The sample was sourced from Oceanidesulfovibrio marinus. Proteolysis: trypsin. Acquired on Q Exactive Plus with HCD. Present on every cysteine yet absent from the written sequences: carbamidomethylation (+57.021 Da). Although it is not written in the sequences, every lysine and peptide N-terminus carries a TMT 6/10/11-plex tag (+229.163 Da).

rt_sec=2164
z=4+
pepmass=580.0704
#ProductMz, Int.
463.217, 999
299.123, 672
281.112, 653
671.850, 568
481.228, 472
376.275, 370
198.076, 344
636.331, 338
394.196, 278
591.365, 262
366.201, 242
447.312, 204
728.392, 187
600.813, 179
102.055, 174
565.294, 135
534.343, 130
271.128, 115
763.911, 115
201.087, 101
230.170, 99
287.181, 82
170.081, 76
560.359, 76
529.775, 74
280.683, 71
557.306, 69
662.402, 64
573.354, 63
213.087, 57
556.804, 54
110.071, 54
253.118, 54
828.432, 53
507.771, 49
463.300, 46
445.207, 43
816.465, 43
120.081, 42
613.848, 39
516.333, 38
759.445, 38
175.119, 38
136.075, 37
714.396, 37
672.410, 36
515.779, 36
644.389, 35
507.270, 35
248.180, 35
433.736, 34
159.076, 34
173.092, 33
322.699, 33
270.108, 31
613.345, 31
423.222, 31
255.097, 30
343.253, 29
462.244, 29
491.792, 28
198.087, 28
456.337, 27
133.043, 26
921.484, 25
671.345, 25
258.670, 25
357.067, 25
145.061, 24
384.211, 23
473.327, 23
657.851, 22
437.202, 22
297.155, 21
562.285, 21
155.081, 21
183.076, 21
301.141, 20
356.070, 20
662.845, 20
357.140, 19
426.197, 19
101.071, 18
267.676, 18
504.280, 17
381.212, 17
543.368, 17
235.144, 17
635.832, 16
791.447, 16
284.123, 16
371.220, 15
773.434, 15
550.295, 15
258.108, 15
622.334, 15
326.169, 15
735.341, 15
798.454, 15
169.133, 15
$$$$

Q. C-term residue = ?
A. K, lysine.

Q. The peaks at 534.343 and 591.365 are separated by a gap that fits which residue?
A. The separation is 57.022, consistent with glycine (G) at residue mass 57.021.

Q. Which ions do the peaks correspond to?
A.
671.850  b11 2+
376.275  y1
636.331  b10 2+
591.365  y4
447.312  y2
728.392  b12 2+
600.813  b9 2+
102.055  imm(E)
565.294  b8 2+
534.343  y3
763.911  b13 2+
230.170  intact tag
287.181  y4-H2O 2+
529.775  b7 2+
662.402  y5
573.354  y4-H2O
110.071  imm(H)
828.432  b14 2+
120.081  imm(F)
516.333  y3-H2O
644.389  y5-H2O
322.699  y5-H2O 2+
343.253  b1
921.484  b6
258.670  y3-H2O 2+
662.845  b11-H2O 2+
101.071  imm(Q)
267.676  y3 2+
791.447  y6
773.434  y6-H2O
258.108  internal EAG

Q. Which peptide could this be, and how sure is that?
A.
1. IFSTQDHAAAAIAEAGSAK (confidence 99%)

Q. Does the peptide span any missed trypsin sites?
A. No missed sites.

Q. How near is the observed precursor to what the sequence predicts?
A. m/z (calc) = 580.0693; error = +2.0 ppm.

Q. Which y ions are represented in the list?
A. y1, y2, y3, y4, y5 and y6.

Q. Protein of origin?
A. Adenosylhomocysteinase (ahcY, A0A6P1ZNC1), residues 89 to 107.